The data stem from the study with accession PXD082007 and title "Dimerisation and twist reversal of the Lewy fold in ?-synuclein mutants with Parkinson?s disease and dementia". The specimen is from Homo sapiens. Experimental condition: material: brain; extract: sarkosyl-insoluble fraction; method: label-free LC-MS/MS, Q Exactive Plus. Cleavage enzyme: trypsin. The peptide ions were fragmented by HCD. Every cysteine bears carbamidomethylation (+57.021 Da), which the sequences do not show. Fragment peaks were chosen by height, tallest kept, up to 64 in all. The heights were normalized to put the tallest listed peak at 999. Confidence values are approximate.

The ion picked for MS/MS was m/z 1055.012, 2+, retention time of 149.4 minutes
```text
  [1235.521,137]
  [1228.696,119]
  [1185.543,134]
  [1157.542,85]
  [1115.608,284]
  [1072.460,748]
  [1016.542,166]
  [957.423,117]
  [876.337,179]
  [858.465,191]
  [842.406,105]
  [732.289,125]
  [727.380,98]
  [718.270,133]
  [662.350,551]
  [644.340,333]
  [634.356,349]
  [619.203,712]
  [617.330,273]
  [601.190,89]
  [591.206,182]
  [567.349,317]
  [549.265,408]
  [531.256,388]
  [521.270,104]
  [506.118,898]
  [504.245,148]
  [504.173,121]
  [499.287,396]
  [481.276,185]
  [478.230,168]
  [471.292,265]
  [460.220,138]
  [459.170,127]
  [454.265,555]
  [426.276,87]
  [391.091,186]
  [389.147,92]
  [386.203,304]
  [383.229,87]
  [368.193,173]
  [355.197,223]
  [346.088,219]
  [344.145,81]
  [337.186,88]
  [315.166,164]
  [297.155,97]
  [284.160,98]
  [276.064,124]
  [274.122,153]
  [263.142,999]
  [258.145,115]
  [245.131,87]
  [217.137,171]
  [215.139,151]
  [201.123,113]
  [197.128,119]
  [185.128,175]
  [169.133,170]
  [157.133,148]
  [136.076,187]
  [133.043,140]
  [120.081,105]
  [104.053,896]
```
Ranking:
#1 ALSGGLYPVSAVLCDDDIML, probability 90%
Modifications: only the fixed ones; Monoisotopic mass: 2108.0170 Da; Bonds covered: 9 of 19; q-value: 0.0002; Neutral mass: 2108.009 Da; Cleavage: one end was not made by the enzyme; Order taken from the database: A1-L2, S3-G5, P8-V9, S10-A11, C14-I18, M19-L20
Assignments:
```text
  [1235.521,137] (?)
  [1228.696,119] (b(13))
  [1185.543,134] (?)
  [1157.542,85] (?)
  [1115.608,284] (b(12))
  [1072.460,748] (?)
  [1016.542,166] (b(11))
  [957.423,117] (?)
  [876.337,179] (?)
  [858.465,191] (b(9))
  [842.406,105] (?)
  [732.289,125] (?)
  [727.380,98] (?)
  [718.270,133] (?)
  [662.350,551] (b(7))
  [644.340,333] (b(7)-H2O)
  [634.356,349] (a(7))
  [619.203,712] (?)
  [617.330,273] (?)
  [601.190,89] (?)
  [591.206,182] (?)
  [567.349,317] (internal PVSAVL)
  [549.265,408] (?)
  [531.256,388] (?)
  [521.270,104] (?)
  [506.118,898] (internal CDDD)
  [504.245,148] (?)
  [504.173,121] (internal LCDD)
  [499.287,396] (b(6))
  [481.276,185] (b(6)-H2O)
  [478.230,168] (?)
  [471.292,265] (a(6))
  [460.220,138] (?)
  [459.170,127] (internal DDDI)
  [454.265,555] (internal PVSAV)
  [426.276,87] (?)
  [391.091,186] (internal CDD)
  [389.147,92] (internal LCD)
  [386.203,304] (b(5))
  [383.229,87] (?)
  [368.193,173] (b(5)-H2O)
  [355.197,223] (internal PVSA)
  [346.088,219] (internal DDD)
  [344.145,81] (internal DDI)
  [337.186,88] (?)
  [315.166,164] (internal LSGG)
  [297.155,97] (?)
  [284.160,98] (internal PVS)
  [276.064,124] (?)
  [274.122,153] (?)
  [263.142,999] (y(2))
  [258.145,115] (internal LSG)
  [245.131,87] (y(2)-H2O)
  [217.137,171] (?)
  [215.139,151] (?)
  [201.123,113] (?)
  [197.128,119] (?)
  [185.128,175] (b(2))
  [169.133,170] (?)
  [157.133,148] (a(2))
  [136.076,187] (Imm-Y)
  [133.043,140] (Imm-C(cam))
  [120.081,105] (?)
  [104.053,896] (Imm-M)
```